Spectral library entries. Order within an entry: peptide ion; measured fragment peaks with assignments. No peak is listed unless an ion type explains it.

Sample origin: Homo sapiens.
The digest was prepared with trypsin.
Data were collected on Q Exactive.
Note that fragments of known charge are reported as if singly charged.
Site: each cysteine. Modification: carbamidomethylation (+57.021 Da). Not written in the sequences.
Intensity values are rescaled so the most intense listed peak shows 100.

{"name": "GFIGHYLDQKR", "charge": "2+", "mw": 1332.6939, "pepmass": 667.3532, "ions": [[431.271, 5, "y3"], [484.267, 7, "a5"], [512.263, 5, "b5"], [529.270, 2, "y4-NH3"], [546.298, 5, "y4"], [658.841, 7, "prec-NH3²⁺"], [675.325, 3, "b6"], [805.426, 1, "y6-NH3"], [822.449, 13, "y6"], [903.431, 2, "b8"], [959.505, 15, "y7"], [1016.528, 21, "y8"], [1129.609, 9, "y9"], [1333.699, 100, "prec"]]}
Confidence: confident, 99%